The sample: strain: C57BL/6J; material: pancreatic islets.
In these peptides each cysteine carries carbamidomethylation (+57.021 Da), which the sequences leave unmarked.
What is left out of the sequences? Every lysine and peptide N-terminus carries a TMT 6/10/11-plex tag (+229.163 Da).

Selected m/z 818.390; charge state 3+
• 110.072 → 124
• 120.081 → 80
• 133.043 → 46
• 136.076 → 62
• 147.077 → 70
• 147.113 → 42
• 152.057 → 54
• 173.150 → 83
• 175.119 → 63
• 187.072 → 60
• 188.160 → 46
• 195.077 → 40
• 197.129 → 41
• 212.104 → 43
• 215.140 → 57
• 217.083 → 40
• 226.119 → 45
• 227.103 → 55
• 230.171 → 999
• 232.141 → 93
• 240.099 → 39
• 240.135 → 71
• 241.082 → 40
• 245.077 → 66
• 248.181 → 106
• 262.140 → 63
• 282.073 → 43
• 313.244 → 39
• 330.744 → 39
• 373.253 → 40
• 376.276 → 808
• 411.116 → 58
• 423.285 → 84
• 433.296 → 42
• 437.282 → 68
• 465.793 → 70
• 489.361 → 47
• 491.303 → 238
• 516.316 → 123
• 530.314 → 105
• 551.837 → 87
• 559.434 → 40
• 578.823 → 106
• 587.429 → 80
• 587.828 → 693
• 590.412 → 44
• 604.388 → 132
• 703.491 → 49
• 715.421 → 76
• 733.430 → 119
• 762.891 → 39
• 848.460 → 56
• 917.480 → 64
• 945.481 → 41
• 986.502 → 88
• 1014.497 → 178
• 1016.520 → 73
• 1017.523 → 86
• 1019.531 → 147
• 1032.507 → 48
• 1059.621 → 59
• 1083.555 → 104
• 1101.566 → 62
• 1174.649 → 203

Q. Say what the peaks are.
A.
y1 +K 376.276
y2 +D 491.303
y3 +L 604.388
y4 +E 733.430
y5 +D 848.460
b1 +K 587.429
b3++ +TG 373.253
b4++ +Q 437.282
b5++ +G 465.793
b6 +E 1059.621
b6++ 530.314
b7 +D 1174.649
b7++ 587.828
y4-H2O 715.421
y6-H3PO4 917.480
b7-H2O++ 578.823
a1 559.434
int(GE) 187.072
int(ED-CO) 217.083
int(ED) 245.077
intact tag 230.171

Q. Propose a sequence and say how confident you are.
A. KTGQGEDPS(ph)S(ph)DELDK
Confidence in the match: secure, 99%

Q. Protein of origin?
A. E3 UFM1-protein ligase 1 (Ufl1, Q8CCJ3), residues 744 to 758.

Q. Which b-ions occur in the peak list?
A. b1, b3, b4, b5, b6 and b7.

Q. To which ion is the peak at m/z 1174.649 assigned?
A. At m/z 1174.649 the ion is b7, which denotes the first 7 residues (KTGQGED), charge 1+.